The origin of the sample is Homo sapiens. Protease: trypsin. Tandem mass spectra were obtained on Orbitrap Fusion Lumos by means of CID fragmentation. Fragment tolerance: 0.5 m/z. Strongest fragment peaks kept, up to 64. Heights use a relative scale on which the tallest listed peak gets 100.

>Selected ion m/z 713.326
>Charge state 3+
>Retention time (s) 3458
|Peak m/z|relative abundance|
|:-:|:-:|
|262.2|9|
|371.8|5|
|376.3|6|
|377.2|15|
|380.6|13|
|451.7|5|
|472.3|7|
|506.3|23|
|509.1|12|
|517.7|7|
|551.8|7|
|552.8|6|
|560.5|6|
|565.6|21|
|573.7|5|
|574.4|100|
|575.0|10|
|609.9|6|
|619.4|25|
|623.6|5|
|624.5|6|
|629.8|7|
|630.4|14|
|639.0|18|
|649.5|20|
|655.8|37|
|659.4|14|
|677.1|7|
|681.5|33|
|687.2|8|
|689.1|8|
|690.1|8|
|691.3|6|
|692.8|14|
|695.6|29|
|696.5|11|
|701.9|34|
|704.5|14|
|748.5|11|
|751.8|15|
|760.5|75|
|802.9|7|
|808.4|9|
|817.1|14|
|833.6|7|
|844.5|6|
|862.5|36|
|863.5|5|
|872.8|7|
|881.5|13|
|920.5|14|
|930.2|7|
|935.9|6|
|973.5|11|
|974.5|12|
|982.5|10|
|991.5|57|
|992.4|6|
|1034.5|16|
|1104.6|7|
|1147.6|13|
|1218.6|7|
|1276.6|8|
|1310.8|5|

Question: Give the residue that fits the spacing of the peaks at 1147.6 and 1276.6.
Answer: The observed gap, 129.0, agrees with the residue mass of glutamate (E), 129.0.

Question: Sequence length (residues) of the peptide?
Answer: Residue count: 16.

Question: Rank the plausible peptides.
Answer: [TMT6plex]-NNSNTC[Carbamidomethyl]NIENELEDSR (0.99)

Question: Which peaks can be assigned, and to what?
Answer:
262.2 → y2
377.2 → y3
506.3 → y4
565.6 → b8-H2O²⁺
574.4 → b8²⁺
609.9 → y10²⁺
619.4 → y5
639.0 → b9²⁺
659.4 → b4
690.1 → y11²⁺
748.5 → y6
760.5 → b11²⁺ or b5
817.1 → b12²⁺
844.5 → y7-H2O
862.5 → y7
863.5 → y7 isotope
881.5 → b13²⁺
920.5 → b6
930.2 → b14-H2O²⁺
973.5 → b15-H2O²⁺ or y8-H2O
974.5 → y8-NH3
982.5 → b15²⁺
991.5 → y8
992.4 → y8 isotope
1034.5 → b7
1104.6 → y9
1147.6 → b8
1218.6 → y10
1276.6 → b9